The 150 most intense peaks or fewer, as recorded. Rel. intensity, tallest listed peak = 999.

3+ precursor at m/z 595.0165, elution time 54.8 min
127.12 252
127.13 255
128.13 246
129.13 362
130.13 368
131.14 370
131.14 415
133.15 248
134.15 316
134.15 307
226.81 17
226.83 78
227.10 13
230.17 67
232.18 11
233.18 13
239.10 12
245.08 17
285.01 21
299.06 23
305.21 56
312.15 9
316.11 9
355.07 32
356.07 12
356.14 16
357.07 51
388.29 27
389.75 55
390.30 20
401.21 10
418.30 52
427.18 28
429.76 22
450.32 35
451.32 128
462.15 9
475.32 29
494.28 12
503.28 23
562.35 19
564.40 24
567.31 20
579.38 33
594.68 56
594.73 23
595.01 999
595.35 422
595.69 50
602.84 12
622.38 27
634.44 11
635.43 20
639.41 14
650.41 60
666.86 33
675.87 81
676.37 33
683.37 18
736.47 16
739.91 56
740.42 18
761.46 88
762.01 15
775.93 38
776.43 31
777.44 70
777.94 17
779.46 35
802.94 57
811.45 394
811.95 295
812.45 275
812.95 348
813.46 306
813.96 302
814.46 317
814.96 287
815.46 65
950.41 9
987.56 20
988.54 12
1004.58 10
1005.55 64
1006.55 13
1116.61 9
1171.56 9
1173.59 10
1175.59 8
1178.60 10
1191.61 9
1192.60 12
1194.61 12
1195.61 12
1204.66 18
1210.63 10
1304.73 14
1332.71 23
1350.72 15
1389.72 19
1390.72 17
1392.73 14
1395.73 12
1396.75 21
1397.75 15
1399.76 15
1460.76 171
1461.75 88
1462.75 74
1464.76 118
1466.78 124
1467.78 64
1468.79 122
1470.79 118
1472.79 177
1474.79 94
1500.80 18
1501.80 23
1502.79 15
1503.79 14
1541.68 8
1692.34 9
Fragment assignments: 127.12: reporter | 127.13: reporter | 128.13: reporter | 129.13: reporter | 130.13: reporter | 131.14: reporter | 131.14: reporter | 133.15: reporter | 134.15: reporter | 134.15: reporter | 305.21: cleaved tag | 356.14: int. PEE | 389.75: b4^2 | 390.30: a1 | 418.30: b1 | 427.18: int. PEEA | 429.76: b5-NH3^2 | 451.32: y1 | 475.32: b2 | 503.28: y6^2 | 562.35: y2-NH3 | 567.31: b7^2 | 579.38: y2 | 595.01: precursor^3 | 595.35: precursor^3+i | 595.69: precursor^3+2i | 602.84: b8^2 | 622.38: b3 | 650.41: y3 | 666.86: b9^2 | 683.37: y9^2 | 761.46: b4-NH3 | 779.46: y4 | 987.56: b6-NH3 | 1004.58: b6 | 1005.55: y6 | 1006.55: y6+i | 1116.61: b7-NH3 | 1204.66: b8 | 1304.73: a9 | 1332.71: b9
Sequences that fit:
- [TMTpro]-LGFRPEEAQK[TMTpro] (99%)
Calculated mass: 1782.0285 Da | Matched intensity: 52% | Cleavages seen: 8 of 9 | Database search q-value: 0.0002 | Organism: Bdellovibrio bacteriovorus | Neutral mass: 1782.028 Da | Order not fixed by the main ion series: P5-E6

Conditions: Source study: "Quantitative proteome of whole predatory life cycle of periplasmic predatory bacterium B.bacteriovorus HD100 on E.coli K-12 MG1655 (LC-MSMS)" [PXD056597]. This one is from Bdellovibrio bacteriovorus HD100. Sample details: strain: HD100 and K-12 MG1655; material: cell pellet; genotype: wild type; medium: Ca/HEPES buffer. Digestion protease: trypsin. The mass spectrometer was Orbitrap Fusion Lumos.